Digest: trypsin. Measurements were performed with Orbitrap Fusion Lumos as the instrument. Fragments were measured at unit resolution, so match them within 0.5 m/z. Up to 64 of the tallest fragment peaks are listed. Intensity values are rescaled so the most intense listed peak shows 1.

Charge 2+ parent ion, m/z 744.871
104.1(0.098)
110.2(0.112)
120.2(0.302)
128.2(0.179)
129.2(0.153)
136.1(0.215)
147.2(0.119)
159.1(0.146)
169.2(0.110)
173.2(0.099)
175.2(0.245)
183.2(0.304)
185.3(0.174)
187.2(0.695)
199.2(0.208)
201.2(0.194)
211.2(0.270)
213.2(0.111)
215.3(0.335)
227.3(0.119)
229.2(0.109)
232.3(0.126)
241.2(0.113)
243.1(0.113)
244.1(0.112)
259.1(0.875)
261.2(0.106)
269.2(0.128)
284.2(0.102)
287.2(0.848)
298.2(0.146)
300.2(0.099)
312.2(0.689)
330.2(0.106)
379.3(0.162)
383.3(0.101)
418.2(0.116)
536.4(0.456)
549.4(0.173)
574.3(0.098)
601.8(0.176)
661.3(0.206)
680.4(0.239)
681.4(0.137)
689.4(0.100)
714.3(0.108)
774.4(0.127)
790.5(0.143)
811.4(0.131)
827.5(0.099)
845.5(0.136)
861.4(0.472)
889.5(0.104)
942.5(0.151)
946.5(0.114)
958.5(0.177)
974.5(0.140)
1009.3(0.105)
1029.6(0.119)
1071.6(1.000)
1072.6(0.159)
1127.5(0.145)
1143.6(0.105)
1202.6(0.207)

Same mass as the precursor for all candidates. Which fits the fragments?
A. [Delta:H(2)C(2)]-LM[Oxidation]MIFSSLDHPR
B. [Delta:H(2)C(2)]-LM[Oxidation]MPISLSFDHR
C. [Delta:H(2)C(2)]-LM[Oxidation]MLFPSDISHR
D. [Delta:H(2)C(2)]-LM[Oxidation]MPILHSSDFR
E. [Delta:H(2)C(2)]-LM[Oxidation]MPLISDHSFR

Answer: B

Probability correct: 0.85
Matched peaks: 175.2: y1, 312.2: y2, 574.3: y4, 661.3: y5, 774.4: y6, 861.4: y7, 974.5: y8, 1071.6: y9, 536.4: y9++, 1202.6: y10, 601.8: y10++, 287.2: b2, 418.2: b3, 269.2: b2-H2O, 259.1: a2, 104.1: M immonium, 110.2: H immonium, 120.2: F immonium, 1072.6: y9 isotope